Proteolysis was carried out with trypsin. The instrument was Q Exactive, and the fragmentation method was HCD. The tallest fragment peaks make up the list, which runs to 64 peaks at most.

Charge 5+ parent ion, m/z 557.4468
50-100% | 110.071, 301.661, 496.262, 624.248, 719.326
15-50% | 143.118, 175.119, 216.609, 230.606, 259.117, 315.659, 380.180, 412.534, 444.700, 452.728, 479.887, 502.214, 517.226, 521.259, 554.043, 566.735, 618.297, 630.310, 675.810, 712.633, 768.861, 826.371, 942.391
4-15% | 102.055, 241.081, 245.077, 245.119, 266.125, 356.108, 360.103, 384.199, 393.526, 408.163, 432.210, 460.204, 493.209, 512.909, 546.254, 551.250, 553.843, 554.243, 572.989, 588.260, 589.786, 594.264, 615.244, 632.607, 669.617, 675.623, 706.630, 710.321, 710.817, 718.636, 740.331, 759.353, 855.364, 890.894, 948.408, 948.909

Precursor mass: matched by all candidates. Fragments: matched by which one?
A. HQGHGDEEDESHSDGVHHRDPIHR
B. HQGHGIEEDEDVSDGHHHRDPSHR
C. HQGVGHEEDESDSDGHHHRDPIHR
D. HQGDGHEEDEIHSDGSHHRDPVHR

B, peptide HQGHGIEEDEDVSDGHHHRDPSHR. b and y ions with a match: 6 for A, 35 for B, 2 for C and 5 for D.

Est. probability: 99%
Annotated peaks:
496.26  y4
719.33  y12 2+
624.25  b11 2+
110.07  imm H
259.12  b5 2+
618.30  y10 2+
517.23  b5
502.21  b9 2+
380.18  b7 2+
521.26  y8 2+
452.73  y7 2+
675.81  y11 2+
230.61  b4 2+
175.12  y1
412.53  y10 3+
479.89  y12 3+
566.74  b10 2+
554.04  precursor-NH3 5+
768.86  y13 2+
315.66  b6 2+
444.70  b8 2+
630.31  b6
826.37  y14 2+
102.06  imm E
553.84  precursor-H2O 5+
512.91  y13 3+
266.13  b2
615.24  b11-H2O 2+
460.20  b4
245.08  int. ED
710.82  y12-NH3 2+
632.61  y16 3+
948.91  y16 2+ iso1
554.24  precursor-NH3 5+ iso1
551.25  y14 3+
718.64  y18 3+
360.10  int. DED
890.89  y15 2+
948.41  y16 2+
759.35  b7
710.32  y12-H2O 2+
675.62  y17 3+
493.21  b9-H2O 2+
589.79  y9 2+
546.25  int. HHRD
432.21  a4
384.20  y6 2+
594.26  y15 3+
393.53  y9 3+